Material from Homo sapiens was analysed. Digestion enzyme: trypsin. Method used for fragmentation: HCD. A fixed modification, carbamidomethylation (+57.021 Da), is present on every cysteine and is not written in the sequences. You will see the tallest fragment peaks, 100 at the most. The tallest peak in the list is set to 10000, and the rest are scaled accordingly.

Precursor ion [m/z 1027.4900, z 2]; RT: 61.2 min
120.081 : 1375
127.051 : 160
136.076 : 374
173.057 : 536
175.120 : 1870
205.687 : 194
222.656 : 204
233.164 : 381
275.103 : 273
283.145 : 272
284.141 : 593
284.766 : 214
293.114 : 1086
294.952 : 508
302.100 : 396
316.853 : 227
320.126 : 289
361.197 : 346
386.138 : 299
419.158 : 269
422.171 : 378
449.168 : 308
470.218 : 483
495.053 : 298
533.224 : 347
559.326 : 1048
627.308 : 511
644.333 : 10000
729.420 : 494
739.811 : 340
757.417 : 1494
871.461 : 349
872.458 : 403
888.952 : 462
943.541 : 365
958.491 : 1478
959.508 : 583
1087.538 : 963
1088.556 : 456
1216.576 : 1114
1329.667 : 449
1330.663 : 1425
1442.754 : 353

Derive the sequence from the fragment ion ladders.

Taking the precursor at m/z 1027.4900 with its charge of 2+, we get a neutral mass of 2052.965 Da.

y-ion ladder, read starting at the C-terminus, from H2O plus a proton (19.018):
y1 175.120: +156.102 = R
y2 361.197: +186.077 = W
y4 644.333: +283.136 = a mass that would fit P + W
y5 757.417: +113.084 = L/I
y6 871.461: +114.044 = N
y7 958.491: +87.030 = S
y8 1087.538: +129.047 = E
y9 1216.576: +129.038 = E
y10 1329.667: +113.091 = L/I
y11 1442.754: +113.087 = L/I
Interval from the last y ion to the full peptide (MH+): 611.22 = an unresolved gap

b ions in order from the N-terminus, measured from a proton (1.007):
b2 173.057: +172.050 = a mass that would fit D + G
b3 302.100: +129.043 = E

b 302.100 plus y 1442.754 differs from the neutral mass plus two protons by 310.13 = a mass that would fit F + Y

Result: {172.050}E{310.13}LLEESNL{283.136}WR, incomplete where a mass is shown. Any L could be I.

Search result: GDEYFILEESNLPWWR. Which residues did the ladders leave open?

172.050: GD, 172.048 by calculation
310.13: YF, 310.132 by calculation
283.136: PW, 283.132 by calculation
Its calculated mass is 2052.958 Da, and the precursor gives 2052.965.

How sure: near certain, 99%
Interpreted peaks: [(175.120, "y1"), (361.197, "y2"), (644.333, "y4"), (757.417, "y5"), (871.461, "y6"), (958.491, "y7"), (1087.538, "y8"), (1216.576, "y9"), (1329.667, "y10"), (1442.754, "y11"), (173.057, "b2"), (302.100, "b3"), (627.308, "y4-NH3"), (275.103, "internal-EY-H2O"), (284.141, "internal-PW"), (293.114, "internal-EY"), (470.218, "internal-PWW"), (120.081, "F immonium"), (136.076, "Y immonium")]